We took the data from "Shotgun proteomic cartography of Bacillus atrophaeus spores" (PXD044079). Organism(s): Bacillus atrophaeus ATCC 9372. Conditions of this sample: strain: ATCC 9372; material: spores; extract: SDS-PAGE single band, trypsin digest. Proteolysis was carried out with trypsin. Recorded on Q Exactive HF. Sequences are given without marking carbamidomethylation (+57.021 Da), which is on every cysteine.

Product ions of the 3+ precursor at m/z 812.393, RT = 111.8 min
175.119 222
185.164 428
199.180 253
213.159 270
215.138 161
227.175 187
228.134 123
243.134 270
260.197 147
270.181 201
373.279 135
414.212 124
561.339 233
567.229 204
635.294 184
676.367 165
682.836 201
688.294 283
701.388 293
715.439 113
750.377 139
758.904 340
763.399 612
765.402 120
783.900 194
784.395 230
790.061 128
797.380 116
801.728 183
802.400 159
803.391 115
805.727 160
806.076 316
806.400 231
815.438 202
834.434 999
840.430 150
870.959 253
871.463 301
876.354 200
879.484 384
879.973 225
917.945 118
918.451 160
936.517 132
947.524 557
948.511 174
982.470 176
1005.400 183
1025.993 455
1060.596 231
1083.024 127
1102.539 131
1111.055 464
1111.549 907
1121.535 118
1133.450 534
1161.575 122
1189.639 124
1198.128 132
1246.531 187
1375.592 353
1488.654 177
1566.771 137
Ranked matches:
1) LYHMSEDEQLELLASDGMLLK (90%)
Calculated monoisotopic mass: 2434.1760 Da
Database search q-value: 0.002
Protein: Oxidoreductase with thioredoxin domain (BATR1942_14325, A0ABN3ZE97)
Protein positions: 74-94
Organism: Bacillus atrophaeus
Neutral mass: 2434.157 Da
Order taken from the database: L1-H3, M4-D7, G17-M18, L20-K21
Assignments: 260.197 y(2), 373.279 y(3), 414.212 b(3), 561.339 y(5), 567.229 b(9)^2, 676.367 y(6), 688.294 b(11)^2, 763.399 y(7), 806.400 parent-H2O^3, 834.434 y(8), 876.354 b(7), 947.524 y(9), 1005.400 b(8), 1060.596 y(10), 1133.450 b(9), 1189.639 y(11), 1246.531 b(10), 1375.592 b(11), 1488.654 b(12)